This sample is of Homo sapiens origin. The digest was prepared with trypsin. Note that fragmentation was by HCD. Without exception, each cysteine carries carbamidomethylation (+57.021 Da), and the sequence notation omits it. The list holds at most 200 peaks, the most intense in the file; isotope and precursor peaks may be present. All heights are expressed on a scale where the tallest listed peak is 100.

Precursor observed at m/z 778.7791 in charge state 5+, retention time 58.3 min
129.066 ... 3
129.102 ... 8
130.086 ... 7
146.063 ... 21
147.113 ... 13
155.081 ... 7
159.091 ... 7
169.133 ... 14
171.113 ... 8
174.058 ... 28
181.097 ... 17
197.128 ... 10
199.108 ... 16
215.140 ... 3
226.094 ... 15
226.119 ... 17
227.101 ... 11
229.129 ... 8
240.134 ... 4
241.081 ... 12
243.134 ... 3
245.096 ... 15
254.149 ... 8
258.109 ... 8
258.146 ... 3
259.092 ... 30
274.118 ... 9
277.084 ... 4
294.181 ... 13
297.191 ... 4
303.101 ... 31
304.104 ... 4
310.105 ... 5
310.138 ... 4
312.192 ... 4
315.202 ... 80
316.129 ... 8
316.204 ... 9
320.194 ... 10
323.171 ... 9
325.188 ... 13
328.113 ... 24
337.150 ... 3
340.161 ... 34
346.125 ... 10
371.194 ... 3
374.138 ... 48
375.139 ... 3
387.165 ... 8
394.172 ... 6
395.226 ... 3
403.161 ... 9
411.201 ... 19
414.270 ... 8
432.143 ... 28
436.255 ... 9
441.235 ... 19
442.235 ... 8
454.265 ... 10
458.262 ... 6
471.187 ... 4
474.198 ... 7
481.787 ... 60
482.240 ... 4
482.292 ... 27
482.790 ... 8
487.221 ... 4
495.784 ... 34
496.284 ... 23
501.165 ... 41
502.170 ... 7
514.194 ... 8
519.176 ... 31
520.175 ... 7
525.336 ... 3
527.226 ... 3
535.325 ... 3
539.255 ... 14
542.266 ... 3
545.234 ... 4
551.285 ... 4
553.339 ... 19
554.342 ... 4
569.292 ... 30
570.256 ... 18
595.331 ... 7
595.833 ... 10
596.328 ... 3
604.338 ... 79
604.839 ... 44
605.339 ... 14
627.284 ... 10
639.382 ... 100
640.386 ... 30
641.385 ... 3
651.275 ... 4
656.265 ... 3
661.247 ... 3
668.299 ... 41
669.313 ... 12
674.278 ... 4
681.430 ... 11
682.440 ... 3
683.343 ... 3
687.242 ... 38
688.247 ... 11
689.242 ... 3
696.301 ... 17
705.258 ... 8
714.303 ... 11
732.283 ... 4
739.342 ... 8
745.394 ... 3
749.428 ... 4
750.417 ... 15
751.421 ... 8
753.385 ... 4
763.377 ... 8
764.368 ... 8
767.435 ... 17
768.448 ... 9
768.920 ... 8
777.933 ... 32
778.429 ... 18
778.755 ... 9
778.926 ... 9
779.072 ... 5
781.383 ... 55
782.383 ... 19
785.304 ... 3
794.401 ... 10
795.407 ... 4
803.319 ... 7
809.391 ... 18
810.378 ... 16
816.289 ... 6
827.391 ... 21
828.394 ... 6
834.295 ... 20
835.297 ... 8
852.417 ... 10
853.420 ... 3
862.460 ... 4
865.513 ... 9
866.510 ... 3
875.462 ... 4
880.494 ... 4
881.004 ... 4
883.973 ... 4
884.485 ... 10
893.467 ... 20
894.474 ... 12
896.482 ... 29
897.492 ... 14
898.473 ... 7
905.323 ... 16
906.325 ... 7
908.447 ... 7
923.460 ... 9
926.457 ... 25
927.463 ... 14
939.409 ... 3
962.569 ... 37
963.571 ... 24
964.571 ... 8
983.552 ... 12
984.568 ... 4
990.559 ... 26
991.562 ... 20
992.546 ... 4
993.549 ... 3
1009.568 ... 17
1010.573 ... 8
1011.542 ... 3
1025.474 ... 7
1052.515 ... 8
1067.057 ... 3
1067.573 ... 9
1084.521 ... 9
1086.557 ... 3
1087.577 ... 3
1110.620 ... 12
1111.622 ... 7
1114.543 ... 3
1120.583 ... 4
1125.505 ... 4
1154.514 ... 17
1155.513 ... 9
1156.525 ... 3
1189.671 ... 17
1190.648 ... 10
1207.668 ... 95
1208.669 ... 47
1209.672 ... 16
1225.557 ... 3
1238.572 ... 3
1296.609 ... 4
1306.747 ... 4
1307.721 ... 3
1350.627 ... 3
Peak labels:
y1-18	129.102
y1-17	130.086
y1	147.113
Imm-W	159.091
internal APG	226.119
internal AAP	240.134
internal PVG	254.149
internal GAE	258.109
internal GSL	258.146
internal PTL-18	294.181
y3-18	297.191
internal PTL	312.192
y3	315.202
y3 iso1	316.204
y6(2+)	320.194
internal PQV	325.188
internal EES-18	328.113
internal PGGQ	340.161
internal EES	346.125
internal LEQ	371.194
internal PM[Oxidation]E	374.138
internal PM[Oxidation]E iso1	375.139
internal WEA	387.165
internal ESW	403.161
internal PGGQA	411.201
y4	414.270
internal PTLE	441.235
internal PTLE iso1	442.235
internal PVGSL	454.265
internal PM[Oxidation]EP	471.187
internal SWEA	474.198
internal ELPM[Oxidation]	487.221
internal PTLEQ	569.292
internal PM[Oxidation]EPV	570.256
y11-18(2+)	595.331
y11-18(2+) iso1	595.833
y11(2+)	604.338
y11(2+) iso1	604.839
y11(2+) iso2	605.339
internal PM[Oxidation]EPVG	627.284
y6	639.382
y6 iso1	640.386
y6 iso2	641.385
y7-17	750.417
y7-17 iso1	751.421
y7	767.435
y17(2+)	880.494
y8	896.482
y8 iso1	897.492
y9-17	992.546
y9-17 iso1	993.549
y9	1009.568
y9 iso1	1010.573
y20(2+)	1067.057
y10	1110.620
y10 iso1	1111.622
y11-17	1190.648
y11	1207.668
y11 iso1	1208.669
y11 iso2	1209.672
y12	1306.747
Match: [Carbamyl]-MEESWEAAPGGQAGAELPM[Oxidation]EPVGSLVPTLEQPQVPAK
Chance of being right: 0.60
Not ruled out: [Carbamyl]-M[Oxidation]EESWEAAPGGQAGAELPMEPVGSLVPTLEQPQVPAK 0.30
Same sequence; the site is what is uncertain.
Neutral mass: 3888.859 Da